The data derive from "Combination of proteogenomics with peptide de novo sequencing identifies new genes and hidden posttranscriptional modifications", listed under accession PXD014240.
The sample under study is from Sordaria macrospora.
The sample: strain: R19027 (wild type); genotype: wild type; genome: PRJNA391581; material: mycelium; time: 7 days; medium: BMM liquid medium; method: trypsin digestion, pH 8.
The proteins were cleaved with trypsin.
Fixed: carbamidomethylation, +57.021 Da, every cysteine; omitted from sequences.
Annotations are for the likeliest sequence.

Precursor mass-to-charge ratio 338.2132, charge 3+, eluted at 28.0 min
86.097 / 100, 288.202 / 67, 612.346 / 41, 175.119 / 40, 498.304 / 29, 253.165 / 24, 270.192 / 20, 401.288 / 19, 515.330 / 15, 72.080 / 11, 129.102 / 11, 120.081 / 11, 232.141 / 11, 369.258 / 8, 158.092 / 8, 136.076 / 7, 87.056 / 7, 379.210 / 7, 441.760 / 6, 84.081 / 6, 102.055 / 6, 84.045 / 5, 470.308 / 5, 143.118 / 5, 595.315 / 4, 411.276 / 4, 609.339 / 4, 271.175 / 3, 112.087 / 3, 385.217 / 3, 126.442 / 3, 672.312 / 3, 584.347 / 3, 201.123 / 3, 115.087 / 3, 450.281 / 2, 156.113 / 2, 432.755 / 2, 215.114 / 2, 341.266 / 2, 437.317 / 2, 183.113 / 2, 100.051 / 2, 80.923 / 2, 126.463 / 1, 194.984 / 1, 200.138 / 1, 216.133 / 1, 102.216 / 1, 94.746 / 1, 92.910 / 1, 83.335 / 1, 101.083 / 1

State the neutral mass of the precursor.
That works out to 1011.618 Da: (m/z − 1.00728) × 3.

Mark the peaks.
m/z 175.119: y1
m/z 288.202: y2
m/z 401.288: y3
m/z 515.330: y4
m/z 270.192: b2
m/z 369.258: b3
m/z 498.304: b4
m/z 612.346: b5
m/z 158.092: y1-NH3
m/z 271.175: y2-NH3
m/z 441.760: y7-NH3^2
m/z 253.165: b2-NH3
m/z 595.315: b5-NH3
m/z 341.266: a3
m/z 470.308: a4
m/z 584.347: a5
m/z 385.217: internal RVE
m/z 72.080: imm V
m/z 84.045: imm E-H2O
m/z 86.097: imm L/I
m/z 87.056: imm N
m/z 102.055: imm E
m/z 112.087: imm R-NH3

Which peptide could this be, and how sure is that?
IRVENIIR
Assignment confidence: high
Alternative assignments: none close